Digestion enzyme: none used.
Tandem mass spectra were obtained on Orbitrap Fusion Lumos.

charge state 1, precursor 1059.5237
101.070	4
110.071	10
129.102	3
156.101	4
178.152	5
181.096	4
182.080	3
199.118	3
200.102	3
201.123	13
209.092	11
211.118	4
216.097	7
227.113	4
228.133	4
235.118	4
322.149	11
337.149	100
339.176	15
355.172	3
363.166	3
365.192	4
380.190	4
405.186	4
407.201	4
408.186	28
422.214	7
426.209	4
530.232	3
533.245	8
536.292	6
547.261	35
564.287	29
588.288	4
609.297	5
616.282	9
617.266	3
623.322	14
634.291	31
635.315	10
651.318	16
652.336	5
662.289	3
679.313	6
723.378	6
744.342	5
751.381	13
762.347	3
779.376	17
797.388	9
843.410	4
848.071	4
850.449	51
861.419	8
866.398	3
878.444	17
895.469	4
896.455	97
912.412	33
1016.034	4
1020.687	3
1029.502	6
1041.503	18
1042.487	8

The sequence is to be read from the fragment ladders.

The precursor sits at m/z 1059.5237 with charge 1+, so the neutral mass is 1058.516 Da.

y ladder from the C-terminus, baseline water + proton = 19.018:
y1 182.080: +163.062 = Y
y(n) 652.336: +470.256 = an unread stretch
y(n) 723.378: +71.042 = A
Subtract the last y ion from the whole peptide (MH+): 336.15 = an unread stretch

From the N-terminus, the b series, with one proton (1.007) as its origin:
b2 209.092: +208.085 = possibly A + H
b3 337.149: +128.057 = Q
b4 408.186: +71.037 = A
b5 564.287: +156.101 = R
b6 651.318: +87.031 = S
b7 779.376: +128.058 = Q
b8 878.444: +99.068 = V
What is left from the last b ion to MH+ less water: 163.07 = Y

The steps fix <208.085>QARSQVY, where a mass stands for residues that they leave open.

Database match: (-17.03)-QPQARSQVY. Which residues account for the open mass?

- (-17.03)-QP: calculated 208.085, observed 208.085
Peptide mass: 1058.515 Da (calculated).

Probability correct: 0.99
Peak annotations:
ion	m/z
y1	182.080
y5	652.336
y6	723.378
b2	209.092
b3	337.149
b4	408.186
b5	564.287
b6	651.318
b7	779.376
b8	878.444
y5-NH3	635.315
b5-NH3	547.261
b6-NH3	634.291
b7-NH3	762.347
b8-NH3	861.419
a2	181.096
a4	380.190
a5	536.292
a6	623.322
a7	751.381
a8	850.449
p-H2O	1041.503
p-NH3	1042.487
internal QA	200.102
internal SQ	216.097
internal QV	228.133
imm. Q	101.070